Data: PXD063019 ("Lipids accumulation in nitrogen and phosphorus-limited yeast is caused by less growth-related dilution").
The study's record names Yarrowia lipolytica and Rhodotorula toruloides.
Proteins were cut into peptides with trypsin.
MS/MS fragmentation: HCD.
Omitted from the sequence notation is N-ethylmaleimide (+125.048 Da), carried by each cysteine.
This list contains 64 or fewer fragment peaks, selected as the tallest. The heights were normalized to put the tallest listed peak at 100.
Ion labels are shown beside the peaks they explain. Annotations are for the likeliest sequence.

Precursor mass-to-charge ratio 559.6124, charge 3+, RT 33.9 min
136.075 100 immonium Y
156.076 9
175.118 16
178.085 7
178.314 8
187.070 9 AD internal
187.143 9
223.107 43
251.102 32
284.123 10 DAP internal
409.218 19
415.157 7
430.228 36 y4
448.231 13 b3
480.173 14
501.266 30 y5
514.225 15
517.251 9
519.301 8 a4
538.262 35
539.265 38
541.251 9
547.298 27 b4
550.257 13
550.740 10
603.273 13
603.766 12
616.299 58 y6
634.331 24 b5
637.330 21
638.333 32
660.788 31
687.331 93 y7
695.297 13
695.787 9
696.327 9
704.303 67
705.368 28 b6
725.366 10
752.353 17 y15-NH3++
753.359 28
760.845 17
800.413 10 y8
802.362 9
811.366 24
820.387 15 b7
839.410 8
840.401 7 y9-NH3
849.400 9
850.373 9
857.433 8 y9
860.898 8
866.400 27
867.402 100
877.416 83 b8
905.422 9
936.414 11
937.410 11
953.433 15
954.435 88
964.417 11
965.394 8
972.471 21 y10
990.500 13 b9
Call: RQYVSADGLADAPADK, 99%
Mods: none
Theoretical neutral mass: 1675.8166 Da
Precursor mass error: -0.7 ppm
Share of listed intensity explained: 40%
Cleavages seen: 10 of 15
Neutral mass: 1675.815 Da
Order taken from the database: R1-Y3, P13-K16
Probable second peptide in the scan: YSNDVESFR (2+, m/z 558.75): y1 175.118, b2 251.102, y3 409.218, b4 480.173, y4 538.262, y5 637.330, y7 866.400, y8 953.433